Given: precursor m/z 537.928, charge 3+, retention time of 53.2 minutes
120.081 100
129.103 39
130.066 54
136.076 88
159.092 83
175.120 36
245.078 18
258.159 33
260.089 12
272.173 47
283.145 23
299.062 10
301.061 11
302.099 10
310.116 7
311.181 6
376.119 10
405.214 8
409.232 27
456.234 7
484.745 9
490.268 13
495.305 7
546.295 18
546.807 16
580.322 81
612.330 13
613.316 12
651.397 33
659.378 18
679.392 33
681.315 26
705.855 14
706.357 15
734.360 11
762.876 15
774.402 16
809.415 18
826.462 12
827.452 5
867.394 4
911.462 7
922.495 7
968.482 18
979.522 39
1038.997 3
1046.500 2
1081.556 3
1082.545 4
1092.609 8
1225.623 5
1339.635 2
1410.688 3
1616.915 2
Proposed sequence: SGDEMIGLKEYVDR, near certain
Mods: none; Molecular formula: C68H110N18O25S; Monoisotopic mass: 1610.7610 Da; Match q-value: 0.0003; Organism: Plasmodium falciparum; Precursor neutral mass: 1610.762 Da; Residues the ladder does not order: E10-D13
Identified fragments: 175.120 = y1, 681.315 = y5, 809.415 = y6, 405.214 = y6++, 922.495 = y7, 979.522 = y8, 490.268 = y8++, 1092.609 = y9, 546.807 = y9++, 612.330 = y10++, 734.360 = y12++, 762.876 = y13++, 260.089 = b3, 302.099 = internal GDE, 376.119 = internal DEM, 136.076 = imm(Y)

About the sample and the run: Species of origin: Plasmodium falciparum 3D7. Experimental condition: strain: 3D7. The proteins were cleaved with trypsin. Fragmentation was carried out by HCD, with Q Exactive HF-X as the instrument.